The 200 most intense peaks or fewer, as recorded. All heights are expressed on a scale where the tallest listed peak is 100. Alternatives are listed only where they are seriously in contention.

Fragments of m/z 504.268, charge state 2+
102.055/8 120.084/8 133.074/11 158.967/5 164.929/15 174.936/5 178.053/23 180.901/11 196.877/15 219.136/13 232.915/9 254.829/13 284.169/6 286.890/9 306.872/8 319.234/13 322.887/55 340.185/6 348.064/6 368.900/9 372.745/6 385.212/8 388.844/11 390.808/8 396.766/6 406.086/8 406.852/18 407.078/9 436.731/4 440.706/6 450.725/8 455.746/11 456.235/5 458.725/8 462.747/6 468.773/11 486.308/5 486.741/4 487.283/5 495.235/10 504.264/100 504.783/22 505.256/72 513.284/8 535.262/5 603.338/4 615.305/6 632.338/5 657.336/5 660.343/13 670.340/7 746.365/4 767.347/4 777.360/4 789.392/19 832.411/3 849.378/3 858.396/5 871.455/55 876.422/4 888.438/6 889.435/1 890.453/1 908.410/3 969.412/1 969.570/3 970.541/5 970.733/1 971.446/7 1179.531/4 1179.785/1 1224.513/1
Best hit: RVEQFESL, 0.90
Mods: none
Formula: C44H70N12O15
Calculated monoisotopic mass: 1006.5084 Da
Matched intensity: 25%
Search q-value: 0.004
Source protein: Merlin/moesin/ezrin/radixin (D915_005937, A0A4E0RBC1)
Protein's organism: Fasciola hepatica
Neutral mass: 1006.521 Da
Residues the ladder does not order: R1-E3
Marked peaks:
  102.055 immonium E
  120.084 immonium F
  219.136 y2
  385.212 b3
  495.235 y4
  504.264 parent^2
  513.284 b4
  660.343 b5
  789.392 b6
  858.396 b7-H2O
  876.422 b7

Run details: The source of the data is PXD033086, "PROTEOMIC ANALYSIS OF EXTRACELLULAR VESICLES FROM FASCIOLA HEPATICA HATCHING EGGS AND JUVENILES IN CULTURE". The origin of the sample is Fasciola hepatica. Experimental condition: material: extracellular vesicles from excretory-secretory products; extract: size exclusion chromatography EV fractions 4-7, tryptic digest. Enzyme: trypsin. The experiment used TripleTOF 6600 as its mass spectrometer.